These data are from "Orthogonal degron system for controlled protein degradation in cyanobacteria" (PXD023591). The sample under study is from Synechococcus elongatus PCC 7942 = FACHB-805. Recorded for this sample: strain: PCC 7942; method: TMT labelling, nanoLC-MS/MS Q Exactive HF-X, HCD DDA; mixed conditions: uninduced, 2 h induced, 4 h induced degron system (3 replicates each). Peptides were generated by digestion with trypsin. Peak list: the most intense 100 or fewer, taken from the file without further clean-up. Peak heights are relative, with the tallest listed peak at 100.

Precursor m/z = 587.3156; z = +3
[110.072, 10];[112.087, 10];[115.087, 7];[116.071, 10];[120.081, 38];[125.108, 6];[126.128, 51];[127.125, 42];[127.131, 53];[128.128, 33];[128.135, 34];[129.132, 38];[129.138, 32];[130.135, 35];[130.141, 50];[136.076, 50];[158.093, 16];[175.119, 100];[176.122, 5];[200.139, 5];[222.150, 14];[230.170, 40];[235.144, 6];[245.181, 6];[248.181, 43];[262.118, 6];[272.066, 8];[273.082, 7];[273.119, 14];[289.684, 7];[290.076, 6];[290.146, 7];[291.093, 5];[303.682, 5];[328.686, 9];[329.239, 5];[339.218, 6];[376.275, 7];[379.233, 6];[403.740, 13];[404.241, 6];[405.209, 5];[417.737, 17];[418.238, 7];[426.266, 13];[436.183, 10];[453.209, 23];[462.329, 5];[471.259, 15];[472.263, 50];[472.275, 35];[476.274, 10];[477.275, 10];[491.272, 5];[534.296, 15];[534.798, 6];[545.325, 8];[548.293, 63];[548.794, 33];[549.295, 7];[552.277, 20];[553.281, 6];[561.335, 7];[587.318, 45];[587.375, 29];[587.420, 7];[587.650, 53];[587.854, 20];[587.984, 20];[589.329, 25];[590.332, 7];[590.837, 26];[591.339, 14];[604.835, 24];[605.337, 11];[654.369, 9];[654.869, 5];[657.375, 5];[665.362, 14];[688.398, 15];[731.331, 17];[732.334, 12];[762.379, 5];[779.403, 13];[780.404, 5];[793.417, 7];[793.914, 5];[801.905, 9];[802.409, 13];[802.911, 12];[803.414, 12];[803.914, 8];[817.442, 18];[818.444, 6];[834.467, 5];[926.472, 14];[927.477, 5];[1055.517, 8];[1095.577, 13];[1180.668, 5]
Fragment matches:
112.087  immonium R-NH3
120.081  immonium F
126.128  reporter ion
127.125  reporter ion
127.131  reporter ion
128.128  reporter ion
128.135  reporter ion
129.132  reporter ion
129.138  reporter ion
130.135  reporter ion
130.141  reporter ion
136.076  immonium Y
158.093  y1-NH3
175.119  y1
176.122  y1 isotope
222.150  b2(2+)
230.170  intact tag
262.118  internal-FN
273.119  y2-NH3
290.146  y2
303.682  b3(2+)
417.737  b5(2+)
418.238  b5(2+) isotope
426.266  b2-NH3
436.183  y3-NH3
453.209  y3
491.272  b6(2+)
548.293  b7(2+)
548.794  b7(2+) isotope
549.295  b7(2+) 2nd isotope
552.277  y4
553.281  y4 isotope
587.318  precursor(3+)
587.650  precursor(3+) isotope
587.984  precursor(3+) 2nd isotope
589.329  b3-NH3
590.332  b3-NH3 isotope
604.835  b8(2+)
605.337  b8(2+) isotope
654.369  b9(2+)
654.869  b9(2+) isotope
665.362  y5
688.398  b4-NH3
762.379  y6-NH3
779.403  y6
780.404  y6 isotope
793.417  b11(2+)
793.914  b11(2+) isotope
817.442  b5-NH3
818.444  b5-NH3 isotope
834.467  b5
926.472  y7
927.477  y7 isotope
1055.517  y8
1095.577  b7
First choice: [+229.1629]-GRYVEFNLVYDR
Chance of being right: 0.99
Share of listed intensity explained: 69% | Backbone bonds with an ion: 10 of 11 | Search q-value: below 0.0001 | Neutral mass: 1758.925 Da